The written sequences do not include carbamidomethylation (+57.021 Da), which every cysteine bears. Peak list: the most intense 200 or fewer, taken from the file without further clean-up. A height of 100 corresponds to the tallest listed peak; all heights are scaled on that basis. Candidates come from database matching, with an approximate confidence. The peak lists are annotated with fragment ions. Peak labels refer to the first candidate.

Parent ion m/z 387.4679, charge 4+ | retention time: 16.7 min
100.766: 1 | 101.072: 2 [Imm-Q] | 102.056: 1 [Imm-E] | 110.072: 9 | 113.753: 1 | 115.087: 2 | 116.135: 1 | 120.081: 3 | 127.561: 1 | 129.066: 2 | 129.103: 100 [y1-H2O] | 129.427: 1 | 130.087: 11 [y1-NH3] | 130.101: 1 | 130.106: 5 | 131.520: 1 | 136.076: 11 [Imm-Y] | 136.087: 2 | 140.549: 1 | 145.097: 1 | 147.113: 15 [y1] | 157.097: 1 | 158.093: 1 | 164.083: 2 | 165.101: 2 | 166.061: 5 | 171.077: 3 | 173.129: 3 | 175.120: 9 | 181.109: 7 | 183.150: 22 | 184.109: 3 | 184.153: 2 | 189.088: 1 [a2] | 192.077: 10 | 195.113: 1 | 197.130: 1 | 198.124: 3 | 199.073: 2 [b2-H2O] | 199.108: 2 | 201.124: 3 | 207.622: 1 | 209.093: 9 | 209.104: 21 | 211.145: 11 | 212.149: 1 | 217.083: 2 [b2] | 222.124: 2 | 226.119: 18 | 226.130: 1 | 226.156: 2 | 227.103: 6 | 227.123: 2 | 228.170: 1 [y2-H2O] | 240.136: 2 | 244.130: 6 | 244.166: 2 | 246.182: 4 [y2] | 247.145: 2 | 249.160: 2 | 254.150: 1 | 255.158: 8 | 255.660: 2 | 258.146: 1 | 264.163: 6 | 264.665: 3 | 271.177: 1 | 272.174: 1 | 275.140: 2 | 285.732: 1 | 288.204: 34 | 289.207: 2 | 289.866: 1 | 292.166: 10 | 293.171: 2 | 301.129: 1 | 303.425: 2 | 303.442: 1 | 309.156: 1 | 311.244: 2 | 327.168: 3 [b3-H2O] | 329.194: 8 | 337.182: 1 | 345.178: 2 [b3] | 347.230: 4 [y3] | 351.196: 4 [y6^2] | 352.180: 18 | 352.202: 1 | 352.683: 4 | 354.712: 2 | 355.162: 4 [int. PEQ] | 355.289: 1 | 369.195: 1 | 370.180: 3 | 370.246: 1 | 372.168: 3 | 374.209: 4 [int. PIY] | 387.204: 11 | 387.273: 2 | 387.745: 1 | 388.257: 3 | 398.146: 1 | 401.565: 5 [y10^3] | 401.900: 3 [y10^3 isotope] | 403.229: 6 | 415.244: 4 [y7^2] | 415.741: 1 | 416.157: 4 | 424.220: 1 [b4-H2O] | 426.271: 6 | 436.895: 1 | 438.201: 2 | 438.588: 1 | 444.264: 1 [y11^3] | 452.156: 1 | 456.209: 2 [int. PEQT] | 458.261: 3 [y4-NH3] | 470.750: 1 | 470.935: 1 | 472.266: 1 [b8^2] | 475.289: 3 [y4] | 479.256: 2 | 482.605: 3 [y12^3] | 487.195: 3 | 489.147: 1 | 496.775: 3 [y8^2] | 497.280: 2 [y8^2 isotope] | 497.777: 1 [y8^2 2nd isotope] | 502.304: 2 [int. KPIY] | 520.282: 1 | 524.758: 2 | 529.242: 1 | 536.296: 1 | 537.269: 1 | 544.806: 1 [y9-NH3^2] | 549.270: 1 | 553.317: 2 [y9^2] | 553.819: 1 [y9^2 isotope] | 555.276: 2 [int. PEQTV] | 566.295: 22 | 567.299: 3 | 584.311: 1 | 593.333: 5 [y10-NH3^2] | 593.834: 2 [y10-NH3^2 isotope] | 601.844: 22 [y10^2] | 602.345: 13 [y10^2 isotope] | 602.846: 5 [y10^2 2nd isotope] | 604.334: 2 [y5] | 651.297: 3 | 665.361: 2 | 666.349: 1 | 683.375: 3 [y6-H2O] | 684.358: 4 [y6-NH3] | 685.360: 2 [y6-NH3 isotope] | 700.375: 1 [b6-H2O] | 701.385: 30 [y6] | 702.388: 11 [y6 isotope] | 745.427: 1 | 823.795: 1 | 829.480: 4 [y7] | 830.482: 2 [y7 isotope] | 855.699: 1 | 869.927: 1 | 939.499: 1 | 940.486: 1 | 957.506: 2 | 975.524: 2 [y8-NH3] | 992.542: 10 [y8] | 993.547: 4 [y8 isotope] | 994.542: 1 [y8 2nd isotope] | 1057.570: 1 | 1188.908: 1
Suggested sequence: TDKPIYKPEQTVK (99%)
Precursor mass error: +1.4 ppm | Intensity explained: 44% | Bond coverage: 12 of 12 | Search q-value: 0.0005 | Protein: Alpha-2-macroglobulin (A2M, Q7SIH1) | Location: 133-145 | Taxon: Bos taurus | Observed mass: 1545.842 Da | Termini: one end was not made by the enzyme | Stretches of unproven order: none

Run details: Organisms in this study: Homo sapiens and Mycobacterium tuberculosis H37Rv. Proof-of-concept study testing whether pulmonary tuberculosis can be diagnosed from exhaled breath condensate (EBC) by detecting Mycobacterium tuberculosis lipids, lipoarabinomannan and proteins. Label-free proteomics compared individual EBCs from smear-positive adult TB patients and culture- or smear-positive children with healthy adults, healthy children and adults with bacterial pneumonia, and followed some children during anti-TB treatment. Sample details: material: exhaled breath condensate; extract: total protein, trypsin digest. Enzyme: trypsin. The peptides were measured on Q Exactive HF-X.